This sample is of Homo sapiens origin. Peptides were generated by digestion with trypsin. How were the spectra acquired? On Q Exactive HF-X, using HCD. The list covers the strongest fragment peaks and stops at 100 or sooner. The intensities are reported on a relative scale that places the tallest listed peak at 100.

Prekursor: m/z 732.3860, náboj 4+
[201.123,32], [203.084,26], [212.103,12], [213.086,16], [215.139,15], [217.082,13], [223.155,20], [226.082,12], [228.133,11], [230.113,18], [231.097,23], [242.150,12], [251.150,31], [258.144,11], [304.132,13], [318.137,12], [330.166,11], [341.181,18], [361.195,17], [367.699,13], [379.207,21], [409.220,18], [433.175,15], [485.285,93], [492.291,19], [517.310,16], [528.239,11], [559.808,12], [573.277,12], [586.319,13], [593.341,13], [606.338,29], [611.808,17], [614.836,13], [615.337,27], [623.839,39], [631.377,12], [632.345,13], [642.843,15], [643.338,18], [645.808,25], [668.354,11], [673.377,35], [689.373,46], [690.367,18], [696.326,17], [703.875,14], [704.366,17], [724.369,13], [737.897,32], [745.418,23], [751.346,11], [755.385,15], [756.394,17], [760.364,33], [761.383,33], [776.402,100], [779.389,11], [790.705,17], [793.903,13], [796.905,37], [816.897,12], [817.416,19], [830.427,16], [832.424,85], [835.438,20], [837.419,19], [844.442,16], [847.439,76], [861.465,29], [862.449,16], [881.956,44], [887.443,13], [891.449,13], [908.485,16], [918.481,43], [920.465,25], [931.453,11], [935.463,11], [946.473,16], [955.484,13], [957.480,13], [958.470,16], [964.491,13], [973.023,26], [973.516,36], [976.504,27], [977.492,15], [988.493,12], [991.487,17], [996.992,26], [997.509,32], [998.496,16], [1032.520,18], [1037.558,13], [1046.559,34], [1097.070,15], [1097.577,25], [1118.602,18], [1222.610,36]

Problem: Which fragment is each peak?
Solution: 631.377: y5, 861.465: y7 +TE, 976.504: y8 +D, 908.485: y15++, 973.023: y16++ +E, 1046.559: y17++ +F, 1097.070: y18++ +T, 251.150: b2 +HL, 379.207: b3 +Q, 492.291: b4 +I, 606.338: b5 +N, 367.699: b6++ +Q, 835.438: b7 +T, 755.385: b12++, 689.373: b17+++, 844.442: y7-NH3, 958.470: y8-H2O, 1037.558: y17-H2O++, 361.195: b3-H2O, 817.416: b7-H2O, 409.220: b7-H2O++, 964.491: b8-H2O, 223.155: a2, 1097.577: y18++ M+1

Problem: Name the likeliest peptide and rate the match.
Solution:
1. HLQINQTFEELRLVTQDTENELKK: near certain, 99%
Probable co-eluting peptide: MATEVAADALGEEWKGYVVR [z=3] - 203.084: b2, 304.132: b3, 433.175: b4, 593.341: y5, 1222.610: y10